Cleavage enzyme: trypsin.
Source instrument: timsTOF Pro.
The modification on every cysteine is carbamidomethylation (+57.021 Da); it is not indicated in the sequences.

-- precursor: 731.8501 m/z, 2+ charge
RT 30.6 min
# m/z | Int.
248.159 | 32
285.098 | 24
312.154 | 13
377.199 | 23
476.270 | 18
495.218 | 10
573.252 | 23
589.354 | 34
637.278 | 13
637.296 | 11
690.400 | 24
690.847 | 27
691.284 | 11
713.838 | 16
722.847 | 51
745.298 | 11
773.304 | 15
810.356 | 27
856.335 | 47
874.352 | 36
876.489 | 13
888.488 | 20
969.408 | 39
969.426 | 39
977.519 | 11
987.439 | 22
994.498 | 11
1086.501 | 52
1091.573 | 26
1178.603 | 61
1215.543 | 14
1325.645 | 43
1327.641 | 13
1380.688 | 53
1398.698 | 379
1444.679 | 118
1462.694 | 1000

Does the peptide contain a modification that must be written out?
The answer is yes: oxidation on M2.

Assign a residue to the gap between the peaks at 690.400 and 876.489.
Peak-to-peak difference 186.089; matches tryptophan (W), residue mass 186.079.

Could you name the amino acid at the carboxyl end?
Lysine, K.

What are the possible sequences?
HM[Oxidation]SNTWTIVETK (0.99)

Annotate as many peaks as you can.
248.159: y2 | 285.098: b2 | 377.199: y3 | 476.270: y4 | 589.354: y5 | 690.400: y6 | 722.847: parent-H2O^2+ | 773.304: b6 | 810.356: b7-CH4SO | 856.335: b7-H2O | 874.352: b7 | 876.489: y7 | 969.426: b8-H2O | 977.519: y8 | 987.439: b8 | 1086.501: b9 | 1091.573: y9 | 1178.603: y10 | 1215.543: b10 | 1325.645: y11 | 1462.694: parent

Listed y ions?
y2, y3, y4, y5, y6, y7, y8, y9, y10 and y11.